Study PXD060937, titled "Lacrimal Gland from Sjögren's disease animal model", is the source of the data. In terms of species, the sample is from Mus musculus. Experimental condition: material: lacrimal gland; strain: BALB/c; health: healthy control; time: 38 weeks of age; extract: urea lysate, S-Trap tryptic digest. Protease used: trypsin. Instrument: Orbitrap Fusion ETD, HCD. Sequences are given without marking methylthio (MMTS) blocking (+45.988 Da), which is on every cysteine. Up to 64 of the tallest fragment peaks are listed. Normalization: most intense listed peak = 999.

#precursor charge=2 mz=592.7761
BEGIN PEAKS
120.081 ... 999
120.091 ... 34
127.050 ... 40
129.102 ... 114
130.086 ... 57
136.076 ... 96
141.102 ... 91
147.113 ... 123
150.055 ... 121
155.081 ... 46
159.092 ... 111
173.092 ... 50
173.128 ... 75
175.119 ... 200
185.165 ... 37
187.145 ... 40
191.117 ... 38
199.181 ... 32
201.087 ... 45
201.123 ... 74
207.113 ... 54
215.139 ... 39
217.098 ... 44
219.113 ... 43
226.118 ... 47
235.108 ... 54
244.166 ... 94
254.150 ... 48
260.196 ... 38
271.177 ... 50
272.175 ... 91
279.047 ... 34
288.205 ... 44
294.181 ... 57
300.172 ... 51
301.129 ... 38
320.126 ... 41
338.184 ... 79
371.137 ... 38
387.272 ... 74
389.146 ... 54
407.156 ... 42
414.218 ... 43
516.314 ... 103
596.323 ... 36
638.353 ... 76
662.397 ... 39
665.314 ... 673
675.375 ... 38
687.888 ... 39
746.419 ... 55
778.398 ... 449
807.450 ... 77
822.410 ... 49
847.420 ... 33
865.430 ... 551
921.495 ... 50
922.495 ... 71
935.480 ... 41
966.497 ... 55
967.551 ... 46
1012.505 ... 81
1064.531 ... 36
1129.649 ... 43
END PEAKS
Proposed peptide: GDFSLCEVLR
Assignment confidence: very strong, 99%
Not ruled out: none
Chemical formula: C50H81N13O16S2
Calculated monoisotopic mass: 1183.5366 Da
Precursor mass error: +0.9 ppm
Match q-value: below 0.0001
Precursor neutral mass: 1183.538 Da
Fragment matches: 175.119 [y1 +R]; 288.205 [y2 +L]; 387.272 [y3 +V]; 516.314 [y4 +E]; 665.314 [y5 +C]; 778.398 [y6 +L]; 865.430 [y7 +S]; 1012.505 [y8 +F]; 320.126 [b3 +GDF]; 407.156 [b4 +S]; 271.177 [y2-NH3]; 847.420 [y7-H2O]; 389.146 [b4-H2O]; 173.128 [int. SL-CO]; 201.123 [int. SL]; 207.113 [int. FS-CO]; 217.098 [int. FS-H2O]; 235.108 [int. FS]; 279.047 [int. CE]; 120.081 [F immonium]